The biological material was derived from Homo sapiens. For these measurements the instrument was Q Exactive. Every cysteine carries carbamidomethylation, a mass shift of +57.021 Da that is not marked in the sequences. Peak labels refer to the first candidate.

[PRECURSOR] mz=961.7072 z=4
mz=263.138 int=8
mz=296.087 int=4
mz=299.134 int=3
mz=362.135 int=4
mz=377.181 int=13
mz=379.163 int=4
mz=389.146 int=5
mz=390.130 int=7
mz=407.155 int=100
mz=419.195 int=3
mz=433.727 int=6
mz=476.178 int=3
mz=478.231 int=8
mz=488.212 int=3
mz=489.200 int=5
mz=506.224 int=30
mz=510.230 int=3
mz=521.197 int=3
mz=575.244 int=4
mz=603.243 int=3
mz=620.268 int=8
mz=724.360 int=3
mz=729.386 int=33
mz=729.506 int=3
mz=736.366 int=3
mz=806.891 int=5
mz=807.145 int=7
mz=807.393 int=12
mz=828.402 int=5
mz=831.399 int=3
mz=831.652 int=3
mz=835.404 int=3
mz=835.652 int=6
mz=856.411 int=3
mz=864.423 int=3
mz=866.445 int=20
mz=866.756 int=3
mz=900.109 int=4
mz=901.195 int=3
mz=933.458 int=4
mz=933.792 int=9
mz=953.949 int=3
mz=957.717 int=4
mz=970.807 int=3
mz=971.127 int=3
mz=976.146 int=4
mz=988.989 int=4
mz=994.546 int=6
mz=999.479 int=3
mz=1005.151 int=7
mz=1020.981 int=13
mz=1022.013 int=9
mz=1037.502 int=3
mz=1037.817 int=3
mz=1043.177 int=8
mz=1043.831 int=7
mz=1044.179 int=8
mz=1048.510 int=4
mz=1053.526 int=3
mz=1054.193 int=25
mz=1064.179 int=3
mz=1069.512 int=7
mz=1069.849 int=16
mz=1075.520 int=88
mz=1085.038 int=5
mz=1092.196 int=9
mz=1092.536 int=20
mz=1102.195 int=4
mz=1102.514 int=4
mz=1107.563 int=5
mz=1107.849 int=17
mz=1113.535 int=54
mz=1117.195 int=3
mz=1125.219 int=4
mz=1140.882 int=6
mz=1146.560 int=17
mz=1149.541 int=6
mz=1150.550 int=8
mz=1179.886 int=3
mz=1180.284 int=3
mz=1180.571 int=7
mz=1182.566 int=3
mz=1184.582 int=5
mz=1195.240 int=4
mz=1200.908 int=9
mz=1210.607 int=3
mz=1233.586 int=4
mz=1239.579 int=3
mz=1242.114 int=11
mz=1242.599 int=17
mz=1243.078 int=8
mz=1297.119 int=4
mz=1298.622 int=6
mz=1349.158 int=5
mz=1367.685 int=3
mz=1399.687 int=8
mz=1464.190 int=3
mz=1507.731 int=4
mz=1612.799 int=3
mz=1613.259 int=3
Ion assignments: 729.386 y6+ | 866.445 y7+ | 433.727 y7++ | 994.546 y8+ | 864.423 y14++ | 1020.981 y17++ | 1085.038 y18++ | 1149.541 y19++ | 1242.114 y21++ | 828.402 y21+++ | 1298.622 y22++ | 1349.158 y23++ | 1399.687 y24++ | 933.458 y24+++ | 976.146 y25+++ | 1005.151 y26+++ | 1043.177 y27+++ | 1612.799 y28++ | 1075.520 y28+++ | 1113.535 y29+++ | 1146.560 y30+++ | 1200.908 y31+++ | 407.155 b3+ | 506.224 b4+ | 620.268 b5+ | 988.989 y17-CH4SO++ | 1233.586 y21-NH3++ | 1367.685 y24-CH4SO++ | 389.146 b3-H2O+ | 390.130 b3-NH3+ | 488.212 b4-H2O+ | 489.200 b4-NH3+ | 603.243 b5-NH3+ | 379.163 a3+ | 478.231 a4+ | 263.138 internal YV | 299.134 internal PNS | 377.181 internal YVN | 933.792 y24+++ isotope | 1242.599 y21++ isotope
Best candidate: DQYVNPNSQTTLGQEKPSEQEM(+15.99)SEIKHPETINR - 99%
Theoretical neutral mass: 3842.8017 Da | Mass error: -0.5 ppm | Matched intensity: 64% | Cleavages seen: 18 of 32 | Species: Homo sapiens | Precursor neutral mass: 3842.800 Da